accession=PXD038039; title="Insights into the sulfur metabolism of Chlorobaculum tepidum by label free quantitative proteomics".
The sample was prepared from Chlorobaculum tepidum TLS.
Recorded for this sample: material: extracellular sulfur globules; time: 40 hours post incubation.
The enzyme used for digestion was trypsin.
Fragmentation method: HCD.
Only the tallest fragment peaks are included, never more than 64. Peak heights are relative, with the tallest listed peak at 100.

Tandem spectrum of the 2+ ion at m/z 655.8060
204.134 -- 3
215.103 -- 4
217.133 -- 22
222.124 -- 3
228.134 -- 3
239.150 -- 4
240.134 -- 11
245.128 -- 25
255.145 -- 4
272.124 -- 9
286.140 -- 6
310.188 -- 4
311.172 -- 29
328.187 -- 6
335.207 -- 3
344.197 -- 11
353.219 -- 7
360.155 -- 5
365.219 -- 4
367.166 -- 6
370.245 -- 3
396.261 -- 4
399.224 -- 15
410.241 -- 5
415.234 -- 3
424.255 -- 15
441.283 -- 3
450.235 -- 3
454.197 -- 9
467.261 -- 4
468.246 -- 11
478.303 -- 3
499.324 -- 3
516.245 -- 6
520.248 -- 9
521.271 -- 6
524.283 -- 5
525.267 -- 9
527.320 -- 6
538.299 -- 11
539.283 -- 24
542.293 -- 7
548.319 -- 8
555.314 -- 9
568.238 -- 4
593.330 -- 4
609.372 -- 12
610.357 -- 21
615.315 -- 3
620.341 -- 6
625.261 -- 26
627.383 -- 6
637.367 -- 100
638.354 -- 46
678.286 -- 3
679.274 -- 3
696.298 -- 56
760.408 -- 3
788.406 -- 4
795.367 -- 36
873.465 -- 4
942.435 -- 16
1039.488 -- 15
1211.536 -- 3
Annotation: 204.134 [y2], 367.166 [y3], 454.197 [y4], 568.238 [y5], 625.261 [y6], 696.298 [y7], 795.367 [y8], 942.435 [y9], 1039.488 [y10], 520.248 [y10^2], 1211.536 [y12], 272.124 [b3], 516.245 [b5], 615.315 [b6], 678.286 [y7-18], 679.274 [y7-17], 228.134 [internal VAG], 344.197 [internal PFV], 360.155 [internal DPF], 415.234 [internal PFVA]
Possible peptides:
1. VGDPFVAGNSM[Dioxidation]GK - 90%
Mods: dioxidation on M11
Chemical formula: C55H87N15O20S
Theoretical neutral mass: 1309.5973 Da
Precursor mass error: +0.1 ppm
Explained intensity: 32%
Cleavages seen: 10 of 12
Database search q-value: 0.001
Protein's organism: Chlorobaculum tepidum
Stretches of unproven order: G2-D3, G12-K13